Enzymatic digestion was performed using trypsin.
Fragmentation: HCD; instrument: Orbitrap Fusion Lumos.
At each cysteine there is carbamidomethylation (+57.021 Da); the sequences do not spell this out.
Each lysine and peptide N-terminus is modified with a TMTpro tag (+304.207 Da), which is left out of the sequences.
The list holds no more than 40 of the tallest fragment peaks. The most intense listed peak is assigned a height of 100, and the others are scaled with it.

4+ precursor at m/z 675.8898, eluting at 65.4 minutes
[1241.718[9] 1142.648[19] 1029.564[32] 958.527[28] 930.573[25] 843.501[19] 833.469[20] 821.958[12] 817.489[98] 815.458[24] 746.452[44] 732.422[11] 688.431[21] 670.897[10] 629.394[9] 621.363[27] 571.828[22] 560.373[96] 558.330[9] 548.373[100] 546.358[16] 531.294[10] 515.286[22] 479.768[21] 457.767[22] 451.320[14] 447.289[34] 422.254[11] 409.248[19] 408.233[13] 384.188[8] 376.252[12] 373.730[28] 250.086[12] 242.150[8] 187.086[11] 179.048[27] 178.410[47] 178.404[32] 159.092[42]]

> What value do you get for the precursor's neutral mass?
The m/z less the proton mass (1.00728), all multiplied by 4, is 2699.530 Da.

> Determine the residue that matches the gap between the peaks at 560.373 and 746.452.
The gap amounts to 186.079; the matching residue is tryptophan (W) at residue mass 186.079.

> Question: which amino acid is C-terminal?
Lysine [K].

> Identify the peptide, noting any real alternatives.
AALWALQGGTSVVIAN[+0.9840]GTHPK
ID confidence: near certain

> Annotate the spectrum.
- imm. W, 159.092
- internal LQ, 242.150
- b1, 376.252
- y5++, 422.254
- b2, 447.289
- y1, 451.320
- y6++, 479.768
- y7++, 515.286
- y2, 548.373
- b3, 560.373
- y8++, 571.828
- y9++, 621.363
- y10++, 670.897
- b4, 746.452
- b5, 817.489
- y14++, 821.958
- y5, 843.501
- b6, 930.573
- y6, 958.527
- y7, 1029.564
- y8, 1142.648
- y9, 1241.718

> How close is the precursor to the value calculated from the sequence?
From the calculated m/z, 675.8887, an error of +1.7 ppm follows.

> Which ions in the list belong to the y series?
y1, y2, y5, y6, y7, y8, y9, y10 and y14.

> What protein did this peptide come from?
Delta-1-pyrroline-5-carboxylate synthase (ALDH18A1, P54886), residues 314 to 334.

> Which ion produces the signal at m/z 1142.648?
m/z 1142.648 is identified as y8, representing the last 8 residues (IANGTHPK), charge 1+.